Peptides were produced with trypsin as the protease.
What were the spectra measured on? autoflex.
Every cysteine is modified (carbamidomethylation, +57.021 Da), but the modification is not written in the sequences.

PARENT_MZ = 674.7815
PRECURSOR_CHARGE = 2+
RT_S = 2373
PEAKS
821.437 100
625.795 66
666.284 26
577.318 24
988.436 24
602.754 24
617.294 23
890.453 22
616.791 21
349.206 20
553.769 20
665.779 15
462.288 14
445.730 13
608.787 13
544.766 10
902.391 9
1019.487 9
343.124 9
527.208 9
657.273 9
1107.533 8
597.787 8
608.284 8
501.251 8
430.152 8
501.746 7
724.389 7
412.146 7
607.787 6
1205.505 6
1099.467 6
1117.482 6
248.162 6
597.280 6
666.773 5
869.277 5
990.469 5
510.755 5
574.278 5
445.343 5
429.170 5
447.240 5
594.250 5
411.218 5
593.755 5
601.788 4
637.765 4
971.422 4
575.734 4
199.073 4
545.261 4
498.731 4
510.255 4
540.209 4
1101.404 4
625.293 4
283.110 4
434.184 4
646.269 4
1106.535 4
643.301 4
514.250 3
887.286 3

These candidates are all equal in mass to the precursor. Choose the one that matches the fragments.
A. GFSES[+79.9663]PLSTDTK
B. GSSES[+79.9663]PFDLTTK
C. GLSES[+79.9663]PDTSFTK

Choose B, GSSES[+79.9663]PFDLTTK. Per candidate, the matched b and y ions number 3 for A, 13 for B and 3 for C.

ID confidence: secure, 99%
Ion assignments:
- y2, 248.162
- b4-H2O, 343.124
- y3, 349.206
- y7++, 411.218
- b5-H3PO4, 430.152
- y8-H3PO4++, 445.730
- y4, 462.288
- y9-H3PO4++, 510.255
- b6-H3PO4, 527.208
- y10-H3PO4++, 553.769
- y5, 577.318
- y10-H2O++, 593.755
- y10-NH3++, 594.250
- y11-H3PO4++, 597.280
- y10++, 602.754
- precursor-H3PO4++, 625.795
- y11-NH3++, 637.765
- y11++, 646.269
- precursor-H2O++, 665.779
- precursor-NH3++, 666.284
- y6, 724.389
- y7, 821.437
- b8-H2O, 869.277
- b8, 887.286
- y8-H3PO4, 890.453
- b9-H3PO4, 902.391
- y8-NH3, 971.422
- y8, 988.436
- y9-H3PO4, 1019.487
- y9-H2O, 1099.467
- b10, 1101.404
- y10-H3PO4, 1106.535
- y9, 1117.482